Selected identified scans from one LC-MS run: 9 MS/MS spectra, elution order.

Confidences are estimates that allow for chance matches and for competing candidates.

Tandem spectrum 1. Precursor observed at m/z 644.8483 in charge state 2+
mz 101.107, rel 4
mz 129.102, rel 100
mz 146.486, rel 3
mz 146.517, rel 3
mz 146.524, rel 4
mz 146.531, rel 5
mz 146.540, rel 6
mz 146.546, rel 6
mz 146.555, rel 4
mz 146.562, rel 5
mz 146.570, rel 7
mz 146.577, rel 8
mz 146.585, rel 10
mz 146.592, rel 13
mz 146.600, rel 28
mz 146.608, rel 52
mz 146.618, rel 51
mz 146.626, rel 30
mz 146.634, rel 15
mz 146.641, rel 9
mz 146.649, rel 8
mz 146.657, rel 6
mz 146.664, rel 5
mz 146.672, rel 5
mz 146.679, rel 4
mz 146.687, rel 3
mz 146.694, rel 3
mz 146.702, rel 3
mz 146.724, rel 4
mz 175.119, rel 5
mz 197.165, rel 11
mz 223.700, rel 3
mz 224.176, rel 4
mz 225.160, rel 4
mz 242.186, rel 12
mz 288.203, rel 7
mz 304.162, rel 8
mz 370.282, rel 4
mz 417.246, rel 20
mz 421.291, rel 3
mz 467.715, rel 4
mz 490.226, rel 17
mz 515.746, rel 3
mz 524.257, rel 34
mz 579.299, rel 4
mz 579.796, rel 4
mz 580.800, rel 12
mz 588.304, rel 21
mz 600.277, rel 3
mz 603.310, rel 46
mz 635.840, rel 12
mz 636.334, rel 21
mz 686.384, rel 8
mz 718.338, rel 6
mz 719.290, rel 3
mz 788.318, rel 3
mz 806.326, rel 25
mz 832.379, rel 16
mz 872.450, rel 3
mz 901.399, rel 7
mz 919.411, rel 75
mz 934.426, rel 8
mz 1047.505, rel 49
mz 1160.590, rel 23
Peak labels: 288.203 y2+, 417.246 y3+, 603.310 y5+, 718.338 y6+, 832.379 y7+, 919.411 y8+, 1047.505 y9+, 524.257 y9++, 1160.590 y10+, 580.800 y10++, 242.186 b2+, 370.282 b3+, 686.384 b6+, 872.450 b8+, 579.299 b10++, 901.399 y8-H2O+, 515.746 y9-NH3++, 224.176 b2-H2O+, 225.160 b2-NH3+, 101.107 a1+, 635.840 precursor-H2O++, 636.334 precursor-NH3++, 579.796 b10++ isotope
Best hit: KLKSNDGEERL
Match probability: 0.99
Molecular formula: C53H93N17O20; Matched intensity: 42%; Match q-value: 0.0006; Residues whose order the peaks leave open: G7-E8

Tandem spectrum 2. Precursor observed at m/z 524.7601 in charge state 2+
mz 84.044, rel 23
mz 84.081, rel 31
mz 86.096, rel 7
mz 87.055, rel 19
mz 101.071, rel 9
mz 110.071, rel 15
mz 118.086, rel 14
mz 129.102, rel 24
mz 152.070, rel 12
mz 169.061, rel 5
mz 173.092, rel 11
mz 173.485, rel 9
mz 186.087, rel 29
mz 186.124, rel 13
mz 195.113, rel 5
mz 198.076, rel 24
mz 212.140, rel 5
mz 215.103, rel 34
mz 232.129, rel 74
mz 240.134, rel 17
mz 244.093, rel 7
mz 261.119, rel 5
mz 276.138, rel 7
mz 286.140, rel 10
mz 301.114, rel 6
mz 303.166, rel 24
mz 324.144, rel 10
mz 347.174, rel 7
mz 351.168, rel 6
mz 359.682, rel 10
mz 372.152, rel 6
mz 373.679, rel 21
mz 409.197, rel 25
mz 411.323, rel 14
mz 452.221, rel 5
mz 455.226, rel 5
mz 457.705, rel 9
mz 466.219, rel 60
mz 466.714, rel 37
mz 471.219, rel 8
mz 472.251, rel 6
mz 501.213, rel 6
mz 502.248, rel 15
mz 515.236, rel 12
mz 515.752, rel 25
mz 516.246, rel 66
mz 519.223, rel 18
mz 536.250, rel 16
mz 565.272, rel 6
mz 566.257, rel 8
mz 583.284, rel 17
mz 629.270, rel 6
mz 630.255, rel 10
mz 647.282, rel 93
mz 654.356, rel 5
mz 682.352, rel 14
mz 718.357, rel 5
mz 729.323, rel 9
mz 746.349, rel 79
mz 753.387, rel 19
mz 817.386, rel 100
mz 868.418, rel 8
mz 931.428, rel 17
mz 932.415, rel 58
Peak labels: 118.086 y1+, 232.129 y2+, 303.166 y3+, 276.138 b2+, 347.174 b3+, 519.223 b5+, 647.282 b6+, 324.144 b6++, 746.349 b7+, 373.679 b7++, 817.386 b8+, 409.197 b8++, 931.428 b9+, 466.219 b9++, 215.103 y2-NH3+, 286.140 y3-NH3+, 212.140 b2-CH4SO+, 455.226 b5-CH4SO+, 501.213 b5-H2O+, 583.284 b6-CH4SO+, 629.270 b6-H2O+, 630.255 b6-NH3+, 682.352 b7-CH4SO+, 729.323 b7-NH3+, 753.387 b8-CH4SO+, 457.705 b9-NH3++, 718.357 a7+, 515.752 precursor-H2O++, 516.246 precursor-NH3++, 186.087 internal AN, 244.093 internal DQ, 301.114 internal GDQ, 372.152 internal AGDQ, 84.044 imm(Q-NH3), 84.081 imm(K-NH3), 87.055 imm(N), 101.071 imm(Q)
Best hit: KM[Oxidation]AGDQVANV
Match probability: 0.99
Molecular formula: C42H73N13O16S; Matched intensity: 72%; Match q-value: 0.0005; Residues whose order the peaks leave open: K1-M2, G4-D5

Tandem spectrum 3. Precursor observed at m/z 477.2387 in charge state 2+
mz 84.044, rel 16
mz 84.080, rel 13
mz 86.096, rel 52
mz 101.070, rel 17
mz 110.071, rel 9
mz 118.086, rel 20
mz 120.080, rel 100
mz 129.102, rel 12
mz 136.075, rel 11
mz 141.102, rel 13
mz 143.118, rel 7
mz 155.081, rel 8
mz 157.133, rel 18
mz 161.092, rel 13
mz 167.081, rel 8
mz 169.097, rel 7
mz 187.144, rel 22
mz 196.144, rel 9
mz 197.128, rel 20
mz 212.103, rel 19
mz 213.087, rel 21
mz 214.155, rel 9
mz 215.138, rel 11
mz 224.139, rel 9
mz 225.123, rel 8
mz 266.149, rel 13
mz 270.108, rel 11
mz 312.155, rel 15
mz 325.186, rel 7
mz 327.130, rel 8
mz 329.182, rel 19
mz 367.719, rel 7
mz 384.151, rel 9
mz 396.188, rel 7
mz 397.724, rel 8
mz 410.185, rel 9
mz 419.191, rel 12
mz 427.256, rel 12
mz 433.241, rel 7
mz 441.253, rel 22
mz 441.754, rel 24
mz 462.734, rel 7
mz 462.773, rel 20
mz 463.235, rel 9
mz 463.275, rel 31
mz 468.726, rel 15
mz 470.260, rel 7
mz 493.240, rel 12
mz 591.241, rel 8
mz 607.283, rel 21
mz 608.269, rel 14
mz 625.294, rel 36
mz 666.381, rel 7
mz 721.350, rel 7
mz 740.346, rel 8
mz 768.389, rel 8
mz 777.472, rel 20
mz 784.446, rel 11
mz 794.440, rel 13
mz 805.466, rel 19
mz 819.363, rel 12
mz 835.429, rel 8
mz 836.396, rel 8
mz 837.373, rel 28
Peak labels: 118.086 y1+, 329.182 y3+, 625.294 b6+, 836.396 b8+, 312.155 y3-NH3+, 224.139 b2-H2O+, 225.123 b2-NH3+, 493.240 b5-H2O+, 607.283 b6-H2O+, 608.269 b6-NH3+, 819.363 b8-NH3+, 101.070 a1+, 214.155 a2+, 468.726 precursor-NH3++, 270.108 internal GPD, 327.130 internal PDN, 384.151 internal GPDN, 84.044 imm(Q-NH3), 86.096 imm(L/I)
Best hit: QLGPDNPNV
Match probability: 0.90
Molecular formula: C40H64N12O15; Matched intensity: 32%; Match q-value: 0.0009; Residues whose order the peaks leave open: Q1-N6, P7-N8

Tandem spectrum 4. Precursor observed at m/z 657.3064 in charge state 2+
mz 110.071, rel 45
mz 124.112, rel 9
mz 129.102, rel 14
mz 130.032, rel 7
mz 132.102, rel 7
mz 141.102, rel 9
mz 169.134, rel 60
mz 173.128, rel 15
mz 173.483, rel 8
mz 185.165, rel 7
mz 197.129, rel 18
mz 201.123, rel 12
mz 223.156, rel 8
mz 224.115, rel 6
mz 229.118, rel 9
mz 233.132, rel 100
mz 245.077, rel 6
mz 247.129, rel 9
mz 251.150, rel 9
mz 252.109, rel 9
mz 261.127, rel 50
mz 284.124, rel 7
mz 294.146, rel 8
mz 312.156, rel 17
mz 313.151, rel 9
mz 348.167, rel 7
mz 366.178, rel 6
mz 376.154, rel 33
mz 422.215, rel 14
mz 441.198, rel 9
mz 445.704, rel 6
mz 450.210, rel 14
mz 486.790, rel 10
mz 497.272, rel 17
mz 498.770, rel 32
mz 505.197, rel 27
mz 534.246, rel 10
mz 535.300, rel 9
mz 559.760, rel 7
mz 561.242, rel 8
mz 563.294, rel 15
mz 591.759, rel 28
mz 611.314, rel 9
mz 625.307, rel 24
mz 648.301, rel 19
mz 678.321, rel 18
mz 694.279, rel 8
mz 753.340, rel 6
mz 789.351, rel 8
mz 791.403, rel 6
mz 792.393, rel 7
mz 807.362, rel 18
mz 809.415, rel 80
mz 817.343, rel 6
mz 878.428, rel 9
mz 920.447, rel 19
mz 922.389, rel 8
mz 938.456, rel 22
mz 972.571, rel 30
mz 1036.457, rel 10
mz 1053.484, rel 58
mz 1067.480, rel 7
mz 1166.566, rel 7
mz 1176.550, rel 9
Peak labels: 132.102 y1+, 247.129 y2+, 497.272 y4+, 611.314 y5+, 809.415 y7+, 938.456 y8+, 1053.484 y9+, 1166.566 y10+, 261.127 b2+, 376.154 b3+, 505.197 b4+, 817.343 b7+, 1067.480 b9+, 534.246 b9++, 591.759 b10++, 229.118 y2-H2O+, 791.403 y7-H2O+, 792.393 y7-NH3+, 920.447 y8-H2O+, 1036.457 y9-NH3+, 197.129 b2-CH4SO+, 312.156 b3-CH4SO+, 441.198 b4-CH4SO+, 753.340 b7-CH4SO+, 233.132 a2+, 789.351 a7+, 625.307 precursor-CH4SO++, 648.301 precursor-H2O++, 223.156 internal HL-CO, 224.115 internal NH-CO, 245.077 internal DE, 251.150 internal HL, 252.109 internal NH, 313.151 internal PTN, 366.178 internal HLD, 450.210 internal PTNH, 563.294 internal PTNHL, 678.321 internal PTNHLD, 110.071 imm(H)
Best hit: M[Oxidation]LDEPTNHLDL
Match probability: 0.99
Molecular formula: C55H88N14O21S; Matched intensity: 70%; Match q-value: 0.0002; Residues whose order the peaks leave open: P5-T6, H8-L9

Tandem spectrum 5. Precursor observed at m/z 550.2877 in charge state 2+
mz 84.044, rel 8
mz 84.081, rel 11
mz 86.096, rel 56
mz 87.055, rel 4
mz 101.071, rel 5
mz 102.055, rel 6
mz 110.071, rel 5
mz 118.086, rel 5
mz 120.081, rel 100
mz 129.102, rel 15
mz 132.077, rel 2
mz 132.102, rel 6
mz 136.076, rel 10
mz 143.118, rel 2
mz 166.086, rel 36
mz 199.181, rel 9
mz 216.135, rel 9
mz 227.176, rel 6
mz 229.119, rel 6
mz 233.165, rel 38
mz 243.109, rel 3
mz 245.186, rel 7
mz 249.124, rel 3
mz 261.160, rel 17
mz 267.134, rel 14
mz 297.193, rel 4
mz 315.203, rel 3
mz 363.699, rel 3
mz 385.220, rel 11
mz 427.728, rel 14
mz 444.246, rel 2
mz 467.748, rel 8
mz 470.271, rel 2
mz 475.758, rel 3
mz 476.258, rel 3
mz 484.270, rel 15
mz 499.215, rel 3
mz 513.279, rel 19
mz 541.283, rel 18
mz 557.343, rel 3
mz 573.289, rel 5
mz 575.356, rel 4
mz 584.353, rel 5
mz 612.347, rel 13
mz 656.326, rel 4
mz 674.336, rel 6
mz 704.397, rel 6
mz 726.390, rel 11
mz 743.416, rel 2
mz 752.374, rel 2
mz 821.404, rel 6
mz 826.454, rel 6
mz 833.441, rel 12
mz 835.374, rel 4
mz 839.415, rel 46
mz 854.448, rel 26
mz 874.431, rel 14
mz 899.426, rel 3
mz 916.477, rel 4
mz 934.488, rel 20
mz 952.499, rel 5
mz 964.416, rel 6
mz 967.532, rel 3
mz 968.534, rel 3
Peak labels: 166.086 y1+, 267.134 y2+, 839.415 y7+, 952.499 y8+, 261.160 b2+, 575.356 b5+, 704.397 b6+, 833.441 b7+, 934.488 b8+, 467.748 b8++, 249.124 y2-H2O+, 821.404 y7-H2O+, 557.343 b5-H2O+, 916.477 b8-H2O+, 233.165 a2+, 541.283 precursor-H2O++, 216.135 internal SK, 229.119 internal VE, 297.193 internal SKV-H2O, 315.203 internal SKV, 444.246 internal SKVE, 84.044 imm(E-H2O), 84.081 imm(K-NH3), 86.096 imm(L/I), 102.055 imm(E), 120.081 imm(F)
Best hit: FLSKVEETF
Match probability: 0.99
Molecular formula: C52H78N10O16; Matched intensity: 63%; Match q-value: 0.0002; Residues whose order the peaks leave open: S3-V5
Likely interfering peptide: RIDQVNQLL (2+, m/z 549.82): 132.102 y1+, 245.186 y2+, 385.220 b3+, 513.279 b4+, 612.347 b5+, 726.390 b6+, 854.448 b7+, 967.532 b8+

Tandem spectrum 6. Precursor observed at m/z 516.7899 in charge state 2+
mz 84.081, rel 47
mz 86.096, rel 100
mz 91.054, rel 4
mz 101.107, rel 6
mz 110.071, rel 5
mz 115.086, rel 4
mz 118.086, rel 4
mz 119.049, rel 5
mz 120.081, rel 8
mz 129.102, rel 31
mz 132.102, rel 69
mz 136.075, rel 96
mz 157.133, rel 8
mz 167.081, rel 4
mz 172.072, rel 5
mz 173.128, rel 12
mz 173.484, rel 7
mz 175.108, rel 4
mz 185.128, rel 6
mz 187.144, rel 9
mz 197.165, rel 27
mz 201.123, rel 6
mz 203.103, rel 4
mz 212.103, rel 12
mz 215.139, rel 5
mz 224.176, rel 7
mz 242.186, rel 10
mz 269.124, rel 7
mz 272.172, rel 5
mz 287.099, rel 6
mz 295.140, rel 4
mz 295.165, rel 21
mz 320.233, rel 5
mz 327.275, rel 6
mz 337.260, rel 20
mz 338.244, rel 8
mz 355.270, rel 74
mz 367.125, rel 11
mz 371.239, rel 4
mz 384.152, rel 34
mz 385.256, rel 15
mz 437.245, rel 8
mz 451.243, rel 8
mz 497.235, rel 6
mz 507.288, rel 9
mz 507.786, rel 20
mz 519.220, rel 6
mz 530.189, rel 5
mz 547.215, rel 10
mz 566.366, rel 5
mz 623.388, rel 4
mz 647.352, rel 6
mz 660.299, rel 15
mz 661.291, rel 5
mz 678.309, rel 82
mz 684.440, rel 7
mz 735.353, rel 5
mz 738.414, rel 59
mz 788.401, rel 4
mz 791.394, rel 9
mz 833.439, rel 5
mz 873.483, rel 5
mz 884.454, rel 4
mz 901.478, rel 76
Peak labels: 132.102 y1+, 295.165 y2+, 678.309 y6+, 791.394 y7+, 242.186 b2+, 355.270 b3+, 566.366 b5+, 623.388 b6+, 738.414 b7+, 901.478 b8+, 451.243 b8++, 660.299 y6-H2O+, 224.176 b2-H2O+, 337.260 b3-H2O+, 338.244 b3-NH3+, 884.454 b8-NH3+, 101.107 a1+, 327.275 a3+, 873.483 a8+, 507.786 precursor-H2O++, 172.072 internal NG, 212.103 internal PN, 269.124 internal PNG, 287.099 internal NGD, 384.152 internal PNGD, 547.215 internal PNGDY, 84.081 imm(K-NH3), 86.096 imm(L/I), 136.075 imm(Y)
Best hit: KLLPNGDYL
Match probability: 0.99
Molecular formula: C48H77N11O14; Matched intensity: 76%; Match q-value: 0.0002; Residues whose order the peaks leave open: K1-L2, P4-N5

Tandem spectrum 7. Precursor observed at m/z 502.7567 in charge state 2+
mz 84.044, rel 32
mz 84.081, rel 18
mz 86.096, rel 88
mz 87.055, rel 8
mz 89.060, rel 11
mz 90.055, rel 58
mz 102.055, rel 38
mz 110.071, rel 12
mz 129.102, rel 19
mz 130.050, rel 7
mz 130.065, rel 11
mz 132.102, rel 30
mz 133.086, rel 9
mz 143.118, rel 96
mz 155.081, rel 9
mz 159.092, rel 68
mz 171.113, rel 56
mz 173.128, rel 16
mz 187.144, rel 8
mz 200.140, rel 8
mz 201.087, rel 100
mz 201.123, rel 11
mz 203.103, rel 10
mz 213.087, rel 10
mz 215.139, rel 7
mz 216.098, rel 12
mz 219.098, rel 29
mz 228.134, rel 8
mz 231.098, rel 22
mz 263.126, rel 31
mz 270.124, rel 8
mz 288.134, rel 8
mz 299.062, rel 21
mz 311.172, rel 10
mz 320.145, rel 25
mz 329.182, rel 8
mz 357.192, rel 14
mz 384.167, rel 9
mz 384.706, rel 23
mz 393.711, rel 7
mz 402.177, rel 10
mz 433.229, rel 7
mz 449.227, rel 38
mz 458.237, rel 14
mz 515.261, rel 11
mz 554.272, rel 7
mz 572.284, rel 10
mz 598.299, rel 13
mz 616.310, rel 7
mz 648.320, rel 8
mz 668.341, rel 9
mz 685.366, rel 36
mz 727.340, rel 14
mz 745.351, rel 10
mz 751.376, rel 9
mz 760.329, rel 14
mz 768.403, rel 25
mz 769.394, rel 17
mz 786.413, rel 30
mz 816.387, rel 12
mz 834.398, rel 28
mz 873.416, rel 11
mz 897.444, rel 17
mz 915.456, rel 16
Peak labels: 90.055 y1+, 219.098 y2+, 320.145 y3+, 433.229 y4+, 648.320 y6+, 834.398 y7+, 171.113 b2+, 357.192 b3+, 458.237 b4+, 572.284 b5+, 685.366 b6+, 786.413 b7+, 915.456 b8+, 201.087 y2-H2O+, 816.387 y7-H2O+, 554.272 b5-H2O+, 668.341 b6-NH3+, 768.403 b7-H2O+, 769.394 b7-NH3+, 897.444 b8-H2O+, 143.118 a2+, 187.144 internal LT-CO, 200.140 internal NL-CO, 203.103 internal TE-CO, 213.087 internal TE-H2O, 215.139 internal LT, 216.098 internal TN, 228.134 internal NL, 231.098 internal TE, 270.124 internal WT-H2O, 288.134 internal WT, 311.172 internal TNL-H2O, 329.182 internal TNL, 384.167 internal WTN-H2O, 402.177 internal WTN, 515.261 internal WTNL, 84.044 imm(E-H2O), 86.096 imm(L/I), 87.055 imm(N), 102.055 imm(E), 159.092 imm(W)
Best hit: AVWTNLTEA
Match probability: 0.99
Molecular formula: C45H69N11O15; Matched intensity: 74%; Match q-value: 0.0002; Residues whose order the peaks leave open: A1-V2

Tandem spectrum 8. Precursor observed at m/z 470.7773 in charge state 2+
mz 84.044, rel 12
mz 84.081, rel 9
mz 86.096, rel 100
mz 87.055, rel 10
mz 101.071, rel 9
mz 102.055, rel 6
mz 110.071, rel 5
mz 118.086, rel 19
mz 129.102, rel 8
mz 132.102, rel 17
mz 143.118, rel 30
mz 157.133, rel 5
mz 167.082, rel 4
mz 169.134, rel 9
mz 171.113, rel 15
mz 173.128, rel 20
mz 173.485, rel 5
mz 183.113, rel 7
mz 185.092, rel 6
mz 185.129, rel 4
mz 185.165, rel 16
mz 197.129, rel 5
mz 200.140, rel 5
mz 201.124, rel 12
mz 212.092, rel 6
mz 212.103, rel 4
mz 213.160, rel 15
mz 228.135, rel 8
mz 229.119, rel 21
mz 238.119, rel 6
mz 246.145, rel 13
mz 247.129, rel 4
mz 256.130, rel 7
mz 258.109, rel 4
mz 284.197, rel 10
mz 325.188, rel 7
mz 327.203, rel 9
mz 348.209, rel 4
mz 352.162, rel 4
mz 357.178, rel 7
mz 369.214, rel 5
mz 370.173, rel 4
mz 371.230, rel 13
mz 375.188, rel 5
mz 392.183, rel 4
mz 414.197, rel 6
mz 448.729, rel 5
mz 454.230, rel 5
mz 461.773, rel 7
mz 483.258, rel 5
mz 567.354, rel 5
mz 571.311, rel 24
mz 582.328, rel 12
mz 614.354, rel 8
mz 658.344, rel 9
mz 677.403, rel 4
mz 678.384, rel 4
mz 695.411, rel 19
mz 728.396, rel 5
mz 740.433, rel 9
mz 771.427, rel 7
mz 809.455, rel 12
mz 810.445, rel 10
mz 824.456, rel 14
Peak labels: 132.102 y1+, 246.145 y2+, 614.354 y6+, 728.396 y7+, 213.160 b2+, 327.203 b3+, 582.328 b6+, 695.411 b7+, 809.455 b8+, 228.135 y2-H2O+, 229.119 y2-NH3+, 824.456 y8-NH3+, 677.403 b7-H2O+, 678.384 b7-NH3+, 185.165 a2+, 461.773 precursor-H2O++, 157.133 internal AI-CO, 167.082 internal PS-H2O, 185.092 internal PS, 185.129 internal AI, 212.103 internal NP, 238.119 internal PSA-H2O, 256.130 internal PSA, 325.188 internal LNP, 369.214 internal PSAI, 370.173 internal NPSA, 483.258 internal PSAIN, 86.096 imm(L/I), 87.055 imm(N)
Best hit: VLNPSAINI
Match probability: 0.98
Molecular formula: C42H73N11O13; Matched intensity: 52%; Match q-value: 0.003; Residues whose order the peaks leave open: V1-L2, P4-A6

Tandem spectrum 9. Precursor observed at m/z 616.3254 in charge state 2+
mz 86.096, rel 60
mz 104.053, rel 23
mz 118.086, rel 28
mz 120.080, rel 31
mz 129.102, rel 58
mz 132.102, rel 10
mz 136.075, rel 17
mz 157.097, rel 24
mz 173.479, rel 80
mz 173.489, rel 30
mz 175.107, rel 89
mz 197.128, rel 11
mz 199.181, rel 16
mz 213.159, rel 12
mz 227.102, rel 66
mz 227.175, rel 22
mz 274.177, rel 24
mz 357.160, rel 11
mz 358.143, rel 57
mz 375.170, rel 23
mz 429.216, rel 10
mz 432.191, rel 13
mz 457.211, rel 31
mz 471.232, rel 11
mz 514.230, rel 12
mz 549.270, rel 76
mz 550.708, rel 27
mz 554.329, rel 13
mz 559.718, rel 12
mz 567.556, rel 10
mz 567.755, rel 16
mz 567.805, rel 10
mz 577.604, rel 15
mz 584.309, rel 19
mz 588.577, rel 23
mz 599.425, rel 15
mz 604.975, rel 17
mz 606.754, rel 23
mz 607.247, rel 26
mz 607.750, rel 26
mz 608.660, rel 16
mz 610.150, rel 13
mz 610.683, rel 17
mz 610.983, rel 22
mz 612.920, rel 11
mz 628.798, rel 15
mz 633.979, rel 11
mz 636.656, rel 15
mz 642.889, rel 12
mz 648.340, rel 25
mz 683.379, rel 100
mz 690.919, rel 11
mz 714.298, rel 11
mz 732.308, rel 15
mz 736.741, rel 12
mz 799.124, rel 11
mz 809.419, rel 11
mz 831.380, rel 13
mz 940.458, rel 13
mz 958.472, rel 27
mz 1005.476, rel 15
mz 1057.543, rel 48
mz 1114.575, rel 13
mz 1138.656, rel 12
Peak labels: 118.086 y1+, 175.107 y2+, 274.177 y3+, 549.270 y6+, 648.340 y7+, 1005.476 y10+, 227.175 b2+, 584.309 b5+, 683.379 b6+, 958.472 b9+, 1057.543 b10+, 1114.575 b11+, 157.097 y2-H2O+, 809.419 b8-H2O+, 940.458 b9-H2O+, 199.181 a2+, 358.143 internal PEM, 375.170 internal MVGS, 457.211 internal PEMV, 514.230 internal PEMVG, 86.096 imm(L/I), 104.053 imm(M)
Best hit: ILPEMVGSMVGV
Match probability: 0.99
Molecular formula: C54H94N12O16S2; Matched intensity: 48%; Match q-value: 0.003; Residues whose order the peaks leave open: P3-M5, G7-M9

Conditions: Species: Homo sapiens. No digest: the peptides were measured without adding a protease. The instrument was Orbitrap Fusion, and the fragmentation method was HCD.